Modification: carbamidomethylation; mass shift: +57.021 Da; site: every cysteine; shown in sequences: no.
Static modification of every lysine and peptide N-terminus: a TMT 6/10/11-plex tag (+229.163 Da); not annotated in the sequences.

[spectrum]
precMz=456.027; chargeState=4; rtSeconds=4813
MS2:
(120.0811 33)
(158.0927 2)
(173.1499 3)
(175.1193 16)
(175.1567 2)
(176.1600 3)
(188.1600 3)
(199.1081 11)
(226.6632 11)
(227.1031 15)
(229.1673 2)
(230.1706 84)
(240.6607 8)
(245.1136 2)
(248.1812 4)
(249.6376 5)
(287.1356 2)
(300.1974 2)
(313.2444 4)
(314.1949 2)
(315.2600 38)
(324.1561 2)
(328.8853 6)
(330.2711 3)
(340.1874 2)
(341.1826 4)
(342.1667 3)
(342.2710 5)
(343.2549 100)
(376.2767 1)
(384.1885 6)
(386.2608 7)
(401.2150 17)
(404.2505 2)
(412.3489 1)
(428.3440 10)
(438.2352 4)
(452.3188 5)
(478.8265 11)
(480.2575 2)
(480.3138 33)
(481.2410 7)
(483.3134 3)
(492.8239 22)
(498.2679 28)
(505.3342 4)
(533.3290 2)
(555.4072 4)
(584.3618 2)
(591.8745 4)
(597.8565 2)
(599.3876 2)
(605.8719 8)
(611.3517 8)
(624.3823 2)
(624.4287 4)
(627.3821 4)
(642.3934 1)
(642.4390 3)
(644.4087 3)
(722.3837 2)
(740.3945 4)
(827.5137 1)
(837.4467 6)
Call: IHFKPELPPER
Certainty: firm, 99%
Also possible: nothing close
Modified residues: only the fixed ones | Chemical formula: C80[13C]8H139N19[15N]2O20 | Monoisotopic mass: 1820.0714 Da | Protein match: Amine oxidase [flavin-containing] A (Maoa, Q64133) | Position in protein: 281-291 | Organism: Mus musculus
Matched peaks: {"120.08": "immonium F", "158.09": "y1-NH3", "175.12": "y1", "199.11": "int. PE-CO", "227.10": "int. PE", "230.17": "whole tag", "240.66": "b2(2+)", "249.64": "y4(2+)", "287.14": "y2-NH3", "314.19": "b3(2+)", "315.26": "a1", "324.16": "int. PPE", "328.89": "b4(3+)", "340.19": "int. PEL", "343.25": "b1", "384.19": "y3-NH3", "401.22": "y3", "404.25": "b6(3+)", "452.32": "a2", "480.26": "y4-H2O", "480.31": "b2", "481.24": "y4-NH3", "492.82": "b4(2+)", "498.27": "y4", "505.33": "int. FK", "584.36": "int. KPE", "597.86": "y8(2+)", "599.39": "a3", "605.87": "b6(2+)", "611.35": "y5", "627.38": "b3", "642.39": "int. HFK", "722.38": "y6-H2O", "740.39": "y6", "837.45": "y7"}

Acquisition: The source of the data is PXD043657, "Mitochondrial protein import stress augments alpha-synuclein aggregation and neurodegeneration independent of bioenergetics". Species sampled: Mus musculus. Protease used: trypsin. Mass spectrometer used: Orbitrap Fusion Lumos.